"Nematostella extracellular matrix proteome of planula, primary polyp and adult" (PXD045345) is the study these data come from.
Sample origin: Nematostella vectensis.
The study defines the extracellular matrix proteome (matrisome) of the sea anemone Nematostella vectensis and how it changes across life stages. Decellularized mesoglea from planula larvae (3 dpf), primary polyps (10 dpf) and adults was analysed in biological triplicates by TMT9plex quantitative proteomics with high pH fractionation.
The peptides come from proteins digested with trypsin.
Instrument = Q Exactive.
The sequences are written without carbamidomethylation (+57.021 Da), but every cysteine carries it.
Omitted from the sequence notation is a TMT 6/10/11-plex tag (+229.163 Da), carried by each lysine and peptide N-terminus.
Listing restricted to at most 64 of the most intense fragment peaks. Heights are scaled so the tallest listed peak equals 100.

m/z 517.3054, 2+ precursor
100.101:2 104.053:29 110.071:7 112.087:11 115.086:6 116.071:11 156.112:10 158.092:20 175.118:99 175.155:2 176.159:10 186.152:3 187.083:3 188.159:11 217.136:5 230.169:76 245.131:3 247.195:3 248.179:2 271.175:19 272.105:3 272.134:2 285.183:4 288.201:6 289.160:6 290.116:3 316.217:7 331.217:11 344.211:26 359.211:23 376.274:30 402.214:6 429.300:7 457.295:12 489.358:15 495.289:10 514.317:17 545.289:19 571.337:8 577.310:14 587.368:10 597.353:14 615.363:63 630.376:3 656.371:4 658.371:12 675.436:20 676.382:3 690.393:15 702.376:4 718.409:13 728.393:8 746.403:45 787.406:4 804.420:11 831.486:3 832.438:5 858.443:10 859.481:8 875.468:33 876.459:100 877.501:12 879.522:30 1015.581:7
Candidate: NLGTMLR, confident
Elemental formula: C41[13C]4H81N12[15N]O12S | Precursor error: +0.9 ppm | Share of listed intensity explained: 55% | Cleavages seen: 6 of 6 | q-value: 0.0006 | Protein match: Large ribosomal subunit protein uL4 C-terminal domain-containing protein (NEMVEDRAFT_v1g237610, A7SZ61) | Protein positions: 319-325 | Taxon: Nematostella vectensis | Measured neutral mass: 1032.596 Da | Order not shown by the fragments: none
Annotated peaks:
175.118: y1
288.201: y2
577.310: y5
289.160: y5++
690.393: y6
344.211: b1
457.295: b2
514.317: b3
615.363: b4
746.403: b5
859.481: b6
158.092: y1-NH3
271.175: y2-NH3
402.214: y3-NH3
597.353: b4-H2O
728.393: b5-H2O
316.217: a1
429.300: a2
587.368: a4
718.409: a5
831.486: a6
217.136: ML-CO internal
245.131: ML internal
272.105: GTM-H2O internal
290.116: GTM internal
104.053: imm. M
112.087: imm. R-NH3
230.169: cleaved tag